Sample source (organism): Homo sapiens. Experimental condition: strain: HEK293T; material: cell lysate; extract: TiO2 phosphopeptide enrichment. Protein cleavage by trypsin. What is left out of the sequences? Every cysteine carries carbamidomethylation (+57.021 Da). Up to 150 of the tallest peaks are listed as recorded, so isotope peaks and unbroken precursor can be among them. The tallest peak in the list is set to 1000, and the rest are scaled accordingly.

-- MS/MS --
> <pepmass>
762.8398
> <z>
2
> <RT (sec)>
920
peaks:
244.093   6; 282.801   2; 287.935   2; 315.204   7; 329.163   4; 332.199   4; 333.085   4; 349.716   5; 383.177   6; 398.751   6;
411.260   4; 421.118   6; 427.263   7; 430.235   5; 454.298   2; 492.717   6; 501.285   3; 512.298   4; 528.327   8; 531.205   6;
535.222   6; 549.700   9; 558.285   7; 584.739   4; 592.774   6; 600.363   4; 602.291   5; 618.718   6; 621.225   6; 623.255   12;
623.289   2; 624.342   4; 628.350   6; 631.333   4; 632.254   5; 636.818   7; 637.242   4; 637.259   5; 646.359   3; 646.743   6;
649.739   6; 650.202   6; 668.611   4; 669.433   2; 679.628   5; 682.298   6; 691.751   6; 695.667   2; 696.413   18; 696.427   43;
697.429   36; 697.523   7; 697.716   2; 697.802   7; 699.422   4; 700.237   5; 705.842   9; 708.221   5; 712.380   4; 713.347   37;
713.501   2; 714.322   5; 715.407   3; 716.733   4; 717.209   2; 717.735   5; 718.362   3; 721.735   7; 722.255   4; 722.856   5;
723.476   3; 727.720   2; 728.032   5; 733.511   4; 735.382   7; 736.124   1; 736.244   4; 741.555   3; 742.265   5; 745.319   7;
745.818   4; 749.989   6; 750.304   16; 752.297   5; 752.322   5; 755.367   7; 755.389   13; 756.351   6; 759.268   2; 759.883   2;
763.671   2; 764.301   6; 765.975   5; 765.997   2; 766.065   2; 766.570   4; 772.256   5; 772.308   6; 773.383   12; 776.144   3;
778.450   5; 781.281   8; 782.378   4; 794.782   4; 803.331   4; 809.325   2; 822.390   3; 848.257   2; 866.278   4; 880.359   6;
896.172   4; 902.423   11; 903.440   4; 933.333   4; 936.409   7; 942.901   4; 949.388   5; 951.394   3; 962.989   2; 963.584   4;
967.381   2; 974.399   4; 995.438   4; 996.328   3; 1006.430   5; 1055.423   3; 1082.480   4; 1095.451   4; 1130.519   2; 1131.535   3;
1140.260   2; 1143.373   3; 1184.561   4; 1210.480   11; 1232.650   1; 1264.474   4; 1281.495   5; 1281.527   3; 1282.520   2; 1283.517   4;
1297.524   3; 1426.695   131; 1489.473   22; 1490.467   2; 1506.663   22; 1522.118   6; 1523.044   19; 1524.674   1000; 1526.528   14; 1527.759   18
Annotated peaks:
315.20  y3+ +APK
430.24  y4+ +D
558.29  y5+ +Q
773.38  y8+ +GAS
902.42  y9+ +E
1130.52  y11+ +LD
1297.52  y12+ +S[+79.9663]
623.26  b5+
752.30  b6+ +E
809.33  b7+ +G
880.36  b8+ +A
967.38  b9+ +S
1095.45  b10+ +Q
1210.48  b11+ +D
1281.50  b12+ +A
755.37  y8-H2O+
756.35  y8-NH3+
782.38  b8-H3PO4+
949.39  b9-H2O+
1264.47  b12-NH3+
632.25  b12-H2O++
1524.67  parent+
Candidates, best first:
#1 ARS[+79.9663]LDEGASQDAPK | tentative